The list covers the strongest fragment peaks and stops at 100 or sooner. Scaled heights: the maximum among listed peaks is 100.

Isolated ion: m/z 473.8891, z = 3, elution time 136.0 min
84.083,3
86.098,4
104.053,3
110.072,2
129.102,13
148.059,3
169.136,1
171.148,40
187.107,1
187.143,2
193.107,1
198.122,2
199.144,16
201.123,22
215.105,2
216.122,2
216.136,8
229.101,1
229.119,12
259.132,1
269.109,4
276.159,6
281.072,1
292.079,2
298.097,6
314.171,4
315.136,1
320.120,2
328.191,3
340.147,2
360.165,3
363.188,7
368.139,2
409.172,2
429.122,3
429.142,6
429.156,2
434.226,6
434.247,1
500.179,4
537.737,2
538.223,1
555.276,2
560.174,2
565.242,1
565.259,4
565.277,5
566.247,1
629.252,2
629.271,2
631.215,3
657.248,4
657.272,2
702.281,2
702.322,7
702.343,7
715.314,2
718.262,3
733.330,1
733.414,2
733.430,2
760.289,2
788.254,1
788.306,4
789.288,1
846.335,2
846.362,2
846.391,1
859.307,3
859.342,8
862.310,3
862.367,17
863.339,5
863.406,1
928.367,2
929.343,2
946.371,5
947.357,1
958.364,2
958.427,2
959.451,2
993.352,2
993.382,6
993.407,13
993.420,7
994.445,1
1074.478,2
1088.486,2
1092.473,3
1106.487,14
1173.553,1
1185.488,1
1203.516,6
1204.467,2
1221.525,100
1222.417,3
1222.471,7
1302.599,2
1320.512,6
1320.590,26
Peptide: VVDLMC[Carbamidomethyl]HMASKE
Estimated confidence: 0.99
Mods: carbamidomethylation on C6
Elemental formula: C58H98N16O19S3
Intensity explained: 68%
Backbone bonds with an ion: 11 of 11
Organism: Xenopus laevis
Order not shown by the fragments: none
Peak annotations: 84.083 -> K-NH3 immonium | 86.098 -> L/I immonium | 104.053 -> M immonium | 110.072 -> H immonium | 148.059 -> y1 | 171.148 -> a2 | 187.107 -> VD-CO internal | 198.122 -> SK-H2O internal | 199.144 -> b2 | 201.123 -> DL-CO internal | 215.105 -> VD internal | 216.136 -> SK internal | 229.119 -> DL internal | 259.132 -> y2-NH3 | 269.109 -> HM internal | 276.159 -> y2 | 292.079 -> MC[Carbamidomethyl] internal | 298.097 -> C[Carbamidomethyl]H internal | 314.171 -> b3 | 328.191 -> VDL internal | 340.147 -> HMA internal | 360.165 -> DLM internal | 363.188 -> y3 | 429.142 -> MC[Carbamidomethyl]H internal | 434.226 -> y4 | 500.179 -> C[Carbamidomethyl]HMA internal | 560.174 -> MC[Carbamidomethyl]HM internal | 565.259 -> y5 | 702.322 -> y6 | 862.367 -> y7 | 993.407 -> y8 | 1088.486 -> y9-H2O | 1106.487 -> y9 | 1203.516 -> y10-H2O | 1204.467 -> y10-NH3 | 1221.525 -> y10 | 1302.599 -> y11-H2O | 1320.590 -> y11

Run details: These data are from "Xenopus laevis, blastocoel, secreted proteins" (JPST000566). The sample was prepared from Xenopus laevis. Proteome analysis of blastocoel fluid from Xenopus laevis embryos to identify secreted proteins, using sensitive nanoLC-MS/MS with miniaturized spray columns. Digest: trypsin.